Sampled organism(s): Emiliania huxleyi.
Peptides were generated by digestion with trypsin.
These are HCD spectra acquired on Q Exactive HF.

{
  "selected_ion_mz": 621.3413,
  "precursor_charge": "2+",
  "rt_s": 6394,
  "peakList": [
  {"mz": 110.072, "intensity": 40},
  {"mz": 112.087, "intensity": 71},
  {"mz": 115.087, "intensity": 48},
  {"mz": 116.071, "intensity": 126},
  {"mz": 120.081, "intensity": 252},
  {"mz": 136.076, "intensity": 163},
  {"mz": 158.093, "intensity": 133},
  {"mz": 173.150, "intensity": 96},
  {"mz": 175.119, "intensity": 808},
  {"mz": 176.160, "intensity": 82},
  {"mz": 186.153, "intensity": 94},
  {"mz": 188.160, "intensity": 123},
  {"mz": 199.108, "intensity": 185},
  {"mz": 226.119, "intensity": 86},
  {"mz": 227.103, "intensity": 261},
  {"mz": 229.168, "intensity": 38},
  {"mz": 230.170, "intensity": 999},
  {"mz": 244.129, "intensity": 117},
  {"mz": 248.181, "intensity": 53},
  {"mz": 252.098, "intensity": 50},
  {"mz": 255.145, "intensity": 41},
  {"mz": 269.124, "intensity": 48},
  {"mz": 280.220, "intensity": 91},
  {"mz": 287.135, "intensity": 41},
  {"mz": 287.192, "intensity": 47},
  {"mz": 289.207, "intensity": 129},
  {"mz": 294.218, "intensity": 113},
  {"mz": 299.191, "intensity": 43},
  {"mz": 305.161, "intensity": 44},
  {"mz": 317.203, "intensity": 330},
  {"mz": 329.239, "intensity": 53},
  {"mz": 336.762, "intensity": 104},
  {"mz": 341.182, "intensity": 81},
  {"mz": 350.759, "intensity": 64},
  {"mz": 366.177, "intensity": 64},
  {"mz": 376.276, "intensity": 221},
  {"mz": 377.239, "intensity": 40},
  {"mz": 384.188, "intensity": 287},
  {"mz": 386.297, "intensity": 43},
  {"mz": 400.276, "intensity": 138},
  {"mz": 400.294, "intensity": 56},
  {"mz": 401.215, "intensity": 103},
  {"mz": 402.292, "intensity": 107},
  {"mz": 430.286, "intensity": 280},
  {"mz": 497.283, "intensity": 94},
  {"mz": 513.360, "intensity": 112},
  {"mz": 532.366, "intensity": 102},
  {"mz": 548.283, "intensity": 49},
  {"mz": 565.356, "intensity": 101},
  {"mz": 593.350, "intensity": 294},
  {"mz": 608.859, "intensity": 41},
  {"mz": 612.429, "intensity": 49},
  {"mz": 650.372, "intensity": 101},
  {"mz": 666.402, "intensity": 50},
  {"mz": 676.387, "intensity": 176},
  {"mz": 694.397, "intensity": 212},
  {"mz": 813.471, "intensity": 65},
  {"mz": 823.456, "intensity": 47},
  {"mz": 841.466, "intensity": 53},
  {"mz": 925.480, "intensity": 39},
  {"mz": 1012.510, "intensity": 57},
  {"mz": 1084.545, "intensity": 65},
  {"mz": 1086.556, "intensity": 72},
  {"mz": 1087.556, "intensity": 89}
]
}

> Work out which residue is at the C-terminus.
R, that is, arginine.

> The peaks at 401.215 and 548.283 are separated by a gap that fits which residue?
Subtraction gives 147.068, which matches the residue mass of phenylalanine (F) (147.068).

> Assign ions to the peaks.
230.17 → intact tag
175.12 → y1+
317.20 → b1+
593.35 → b3+
384.19 → y3-NH3+
430.29 → b2+
227.10 → int PE
120.08 → immonium F
694.40 → b4+
199.11 → int PE-CO
676.39 → b4-H2O+
136.08 → immonium Y
158.09 → y1-NH3+
289.21 → a1+
402.29 → a2+
401.22 → y3+
565.36 → a3+
112.09 → immonium R-NH3
813.47 → a5+
841.47 → b5+
666.40 → a4+
548.28 → y4+
823.46 → b5-H2O+
287.14 → y2-NH3+
925.48 → y7+

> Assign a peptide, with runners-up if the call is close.
(tmt)-SLYTFPER, high, 99%

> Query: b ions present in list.
b1, b2, b3, b4 and b5.

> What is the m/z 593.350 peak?
m/z: 593.350 | Ion: b3+ | Description: the first 3 residues (SLY), charge 1+

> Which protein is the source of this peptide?
Acetyl-CoA carboxylase (EHUX00137_LOCUS42096, A0A7S3X210), residues 1028 to 1035; it is shared, with other genes numbering 1.